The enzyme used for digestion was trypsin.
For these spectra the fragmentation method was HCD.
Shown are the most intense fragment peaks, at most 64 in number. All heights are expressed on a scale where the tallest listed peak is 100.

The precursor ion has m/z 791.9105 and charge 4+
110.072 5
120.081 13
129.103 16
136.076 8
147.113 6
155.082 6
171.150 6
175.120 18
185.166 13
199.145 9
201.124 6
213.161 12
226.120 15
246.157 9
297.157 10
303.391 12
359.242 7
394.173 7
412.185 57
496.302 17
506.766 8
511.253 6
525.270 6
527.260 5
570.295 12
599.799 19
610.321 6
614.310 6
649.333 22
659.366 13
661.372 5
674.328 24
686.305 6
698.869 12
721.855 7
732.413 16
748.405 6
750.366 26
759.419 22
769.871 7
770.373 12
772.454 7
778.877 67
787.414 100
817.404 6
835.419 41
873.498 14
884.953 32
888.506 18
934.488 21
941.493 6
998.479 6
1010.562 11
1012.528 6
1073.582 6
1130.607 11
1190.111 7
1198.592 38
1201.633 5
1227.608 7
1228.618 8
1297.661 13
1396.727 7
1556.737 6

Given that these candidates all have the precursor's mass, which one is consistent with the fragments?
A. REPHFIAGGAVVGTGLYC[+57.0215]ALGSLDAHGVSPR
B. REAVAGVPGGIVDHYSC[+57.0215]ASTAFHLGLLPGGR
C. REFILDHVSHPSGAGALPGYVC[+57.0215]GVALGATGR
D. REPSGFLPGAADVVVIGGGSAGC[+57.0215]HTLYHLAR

Select D (REPSGFLPGAADVVVIGGGSAGC[+57.0215]HTLYHLAR). The counts of b and y ions that match are 1 for A, 1 for B, 2 for C and 30 for D.

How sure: 99%
Annotation: 175.120 = y(1), 246.157 = y(2), 359.242 = y(3), 496.302 = y(4), 659.366 = y(5), 772.454 = y(6), 873.498 = y(7), 1010.562 = y(8), 1227.608 = y(10), 614.310 = y(10)++, 721.855 = y(13)++, 750.366 = y(14)++, 1556.737 = y(15), 778.877 = y(15)++, 835.419 = y(16)++, 884.953 = y(17)++, 934.488 = y(18)++, 527.260 = b(5), 674.328 = b(6), 787.414 = b(7), 941.493 = b(9), 1012.528 = b(10), 506.766 = b(10)++, 1198.592 = b(12), 599.799 = b(12)++, 1297.661 = b(13), 649.333 = b(13)++, 1396.727 = b(14), 698.869 = b(14)++, 748.405 = b(15)++, 769.871 = y(15)-H2O++, 759.419 = a(7), 155.082 = internal-PG, 171.150 = internal-VV-CO, 185.166 = internal-VI-CO, 199.145 = internal-VV, 213.161 = internal-VI, 226.120 = internal-PGA, 297.157 = internal-PGAA, 412.185 = internal-PGAAD, 511.253 = internal-PGAADV, 110.072 = imm. H, 120.081 = imm. F, 136.076 = imm. Y, 770.373 = y(15)-H2O++ isotope, 1228.618 = y(10) isotope